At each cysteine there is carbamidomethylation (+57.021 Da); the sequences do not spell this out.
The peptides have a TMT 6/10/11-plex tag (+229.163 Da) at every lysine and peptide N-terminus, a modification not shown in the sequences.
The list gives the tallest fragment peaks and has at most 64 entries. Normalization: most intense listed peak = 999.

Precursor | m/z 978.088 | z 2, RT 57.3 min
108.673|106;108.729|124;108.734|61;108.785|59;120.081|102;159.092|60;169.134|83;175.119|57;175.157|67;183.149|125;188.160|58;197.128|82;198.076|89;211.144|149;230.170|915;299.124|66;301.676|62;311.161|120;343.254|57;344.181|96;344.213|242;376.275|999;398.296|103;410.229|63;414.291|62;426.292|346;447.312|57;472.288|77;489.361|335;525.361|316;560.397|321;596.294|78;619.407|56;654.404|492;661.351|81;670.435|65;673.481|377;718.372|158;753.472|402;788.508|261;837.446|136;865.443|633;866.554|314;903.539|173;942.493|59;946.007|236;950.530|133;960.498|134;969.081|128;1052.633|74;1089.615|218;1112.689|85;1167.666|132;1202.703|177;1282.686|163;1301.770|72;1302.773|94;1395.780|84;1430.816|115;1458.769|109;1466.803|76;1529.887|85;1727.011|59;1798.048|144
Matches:
1. PVVEVLWDDIALK - 0.99
Mods: only the fixed ones | Theoretical neutral mass: 1954.1545 Da | Backbone bonds with an ion: 11 of 12 | Protein match: Uncharacterized protein (DQK91_06495, A0A6P1ZLJ5) | Organism: Oceanidesulfovibrio marinus | Observed mass: 1954.161 Da | Residues the ladder does not order: P1-V2
Fragment ions:
* 159.092 = imm(W)
* 230.170 = whole tag
* 376.275 = y1
* 398.296 = a2
* 426.292 = b2
* 489.361 = y2
* 525.361 = b3
* 560.397 = y3
* 654.404 = b4
* 673.481 = y4
* 753.472 = b5
* 788.508 = y5
* 866.554 = b6
* 903.539 = y6
* 969.081 = prec-H2O^2
* 1052.633 = b7
* 1089.615 = y7
* 1167.666 = b8
* 1202.703 = y8
* 1282.686 = b9
* 1301.770 = y9
* 1302.773 = y9+i
* 1395.780 = b10
* 1430.816 = y10
* 1466.803 = b11
* 1529.887 = y11

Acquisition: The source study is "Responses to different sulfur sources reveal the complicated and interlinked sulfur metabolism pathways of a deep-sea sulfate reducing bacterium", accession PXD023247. The sample was taken from Oceanidesulfovibrio marinus. Cleavage enzyme: trypsin. Instrument used: Q Exactive Plus. Fragmentation used: HCD.